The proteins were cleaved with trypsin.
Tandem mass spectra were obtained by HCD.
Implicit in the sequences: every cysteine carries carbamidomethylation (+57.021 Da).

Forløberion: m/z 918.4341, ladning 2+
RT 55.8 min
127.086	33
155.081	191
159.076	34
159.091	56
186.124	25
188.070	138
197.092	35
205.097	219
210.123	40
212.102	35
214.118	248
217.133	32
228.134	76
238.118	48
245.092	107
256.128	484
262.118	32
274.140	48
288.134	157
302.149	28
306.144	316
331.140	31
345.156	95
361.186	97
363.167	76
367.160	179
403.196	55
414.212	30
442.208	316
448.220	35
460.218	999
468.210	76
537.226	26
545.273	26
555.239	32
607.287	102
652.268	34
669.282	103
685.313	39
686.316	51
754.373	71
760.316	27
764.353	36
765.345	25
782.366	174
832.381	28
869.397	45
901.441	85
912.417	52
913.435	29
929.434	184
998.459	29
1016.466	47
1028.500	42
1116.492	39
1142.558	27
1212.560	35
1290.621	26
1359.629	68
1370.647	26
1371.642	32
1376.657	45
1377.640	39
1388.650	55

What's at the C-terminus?
Tryptophan, written W.

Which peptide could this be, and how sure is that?
VNFSPPGDTSNLFPGTW 99%

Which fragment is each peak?
127.086: int PG-CO
155.081: int PG
159.076: int GT
159.091: imm W
186.124: a2
197.092: b2-NH3
205.097: y1
214.118: b2
228.134: int NL
238.118: int PGT-H2O
256.128: int PGT
262.118: int NF
288.134: y2-H2O
302.149: int FPG
306.144: y2
345.156: y3-H2O
361.186: b3
363.167: y3
367.160: int PPGD
403.196: int FPGT
442.208: y4-H2O
448.220: b4
460.218: y4
468.210: int PPGDT
545.273: b5
555.239: int PPGDTS
607.287: y5
1116.492: b11
1212.560: b12-NH3
1359.629: b13-NH3
1370.647: y13-H2O
1371.642: y13-H2O+i
1376.657: b13
1388.650: y13

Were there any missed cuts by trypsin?
Zero.